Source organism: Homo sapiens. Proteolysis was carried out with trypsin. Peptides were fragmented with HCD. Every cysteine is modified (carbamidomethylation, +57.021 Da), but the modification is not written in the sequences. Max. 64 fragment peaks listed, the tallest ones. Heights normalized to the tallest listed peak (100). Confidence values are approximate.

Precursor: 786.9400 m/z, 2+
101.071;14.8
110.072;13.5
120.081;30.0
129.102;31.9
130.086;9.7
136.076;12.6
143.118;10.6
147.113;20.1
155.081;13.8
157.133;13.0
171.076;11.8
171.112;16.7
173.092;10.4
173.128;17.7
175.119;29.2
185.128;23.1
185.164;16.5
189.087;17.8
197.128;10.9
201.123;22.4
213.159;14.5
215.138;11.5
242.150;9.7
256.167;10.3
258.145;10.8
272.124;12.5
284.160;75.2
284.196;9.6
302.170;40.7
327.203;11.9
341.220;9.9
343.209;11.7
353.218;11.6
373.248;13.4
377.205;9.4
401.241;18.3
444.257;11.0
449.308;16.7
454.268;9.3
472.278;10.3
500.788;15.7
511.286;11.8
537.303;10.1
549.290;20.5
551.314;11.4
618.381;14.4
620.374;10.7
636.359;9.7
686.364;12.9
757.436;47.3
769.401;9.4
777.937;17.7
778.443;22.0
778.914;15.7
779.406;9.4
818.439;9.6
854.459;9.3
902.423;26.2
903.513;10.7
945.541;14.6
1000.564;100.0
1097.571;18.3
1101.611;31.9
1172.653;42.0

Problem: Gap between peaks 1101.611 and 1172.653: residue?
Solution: The difference is 71.042, which corresponds to alanine (A), residue mass 71.037.

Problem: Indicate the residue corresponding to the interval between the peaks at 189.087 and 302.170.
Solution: It works out to 113.083, which fits leucine or isoleucine (L/I) (residue mass 113.084).

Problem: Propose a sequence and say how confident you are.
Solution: TSLVATPGIDKLTEK
P(correct): 0.99

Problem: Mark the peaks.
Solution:
129.10	y1-H2O+
130.09	y1-NH3+
143.12	internal VA-CO
147.11	y1+
155.08	internal PG
171.08	b2-H2O+
171.11	internal VA
173.09	internal AT
173.13	internal SL-CO
185.16	internal LV-CO
189.09	b2+
197.13	internal LT-H2O
201.12	internal SL
213.16	internal LV
215.14	internal LT
258.15	y2-H2O+
284.16	b3-H2O+
284.20	internal LVA
302.17	b3+
373.25	a4+
377.21	y3+
401.24	b4+
454.27	b5-H2O+
472.28	b5+
500.79	y9++
511.29	internal PGIDK
551.31	y10++
618.38	y5+
636.36	y12++
777.94	precursor-H2O++
778.44	precursor-NH3++
903.51	y8+
1000.56	y9+
1101.61	y10+
1172.65	y11+

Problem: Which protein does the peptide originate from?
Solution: Protein HID1 (HID1, Q8IV36), residues 615 to 629.

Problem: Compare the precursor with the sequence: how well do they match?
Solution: Referenced to the computed m/z of 786.9458, the error is -7.4 ppm.

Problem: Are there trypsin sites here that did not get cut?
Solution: Number missed: 1, directly after K11.

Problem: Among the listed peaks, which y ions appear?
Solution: y1, y3, y5, y8, y9, y10, y11 and y12.